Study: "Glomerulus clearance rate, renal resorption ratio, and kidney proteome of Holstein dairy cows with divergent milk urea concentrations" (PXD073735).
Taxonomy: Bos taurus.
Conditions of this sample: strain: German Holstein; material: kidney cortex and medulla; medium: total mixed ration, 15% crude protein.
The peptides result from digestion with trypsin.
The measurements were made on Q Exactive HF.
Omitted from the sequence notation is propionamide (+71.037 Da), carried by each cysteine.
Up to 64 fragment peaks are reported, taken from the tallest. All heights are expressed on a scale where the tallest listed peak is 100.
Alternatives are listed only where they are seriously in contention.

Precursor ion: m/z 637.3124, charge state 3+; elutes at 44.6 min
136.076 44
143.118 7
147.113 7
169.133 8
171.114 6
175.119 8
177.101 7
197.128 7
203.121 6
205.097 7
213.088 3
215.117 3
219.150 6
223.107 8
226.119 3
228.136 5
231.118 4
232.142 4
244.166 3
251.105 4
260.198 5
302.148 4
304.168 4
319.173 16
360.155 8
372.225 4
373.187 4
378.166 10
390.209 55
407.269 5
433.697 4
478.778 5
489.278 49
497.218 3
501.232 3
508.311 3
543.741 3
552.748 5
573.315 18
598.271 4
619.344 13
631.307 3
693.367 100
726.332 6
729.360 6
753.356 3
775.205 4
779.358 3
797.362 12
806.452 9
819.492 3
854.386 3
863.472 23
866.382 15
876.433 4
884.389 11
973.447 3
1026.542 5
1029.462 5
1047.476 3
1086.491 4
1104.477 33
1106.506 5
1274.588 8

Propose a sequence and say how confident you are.
MVEHTQASYGLGFVASGR
Confidence in the match: near certain

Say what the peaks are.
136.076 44 Y immonium
143.118 7 internal GL-28
147.113 7 unassigned
169.133 8 unassigned
171.114 6 internal GL
175.119 8 y1
177.101 7 internal GF-28
197.128 7 unassigned
203.121 6 a2
205.097 7 internal GF
213.088 3 unassigned
215.117 3 y2-17
219.150 6 unassigned
223.107 8 internal SY-28
226.119 3 unassigned
228.136 5 internal GLG
231.118 4 b2
232.142 4 y2
244.166 3 unassigned
251.105 4 internal SY
260.198 5 unassigned
302.148 4 y3-17
304.168 4 internal GFV
319.173 16 y3
360.155 8 b3
372.225 4 unassigned
373.187 4 y4-17
378.166 10 unassigned
390.209 55 y4
407.269 5 unassigned
433.697 4 b8-18^2
478.778 5 unassigned
489.278 49 y5
497.218 3 b4
501.232 3 unassigned
508.311 3 unassigned
543.741 3 b10-18^2
552.748 5 b10^2
573.315 18 unassigned
598.271 4 b5
619.344 13 unassigned
631.307 3 prec-18^3
693.367 100 y7
726.332 6 b6
729.360 6 unassigned
753.356 3 unassigned
775.205 4 unassigned
779.358 3 b7-18
797.362 12 b7
806.452 9 y8
819.492 3 unassigned
854.386 3 unassigned
863.472 23 y9
866.382 15 b8-18
876.433 4 unassigned
884.389 11 b8
973.447 3 unassigned
1026.542 5 y10
1029.462 5 b9-18
1047.476 3 unassigned
1086.491 4 unassigned
1104.477 33 b10
1106.506 5 unassigned
1274.588 8 b12

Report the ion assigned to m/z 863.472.
The peak at m/z 863.472 is y9: the last 9 residues (GLGFVASGR), charge 1+.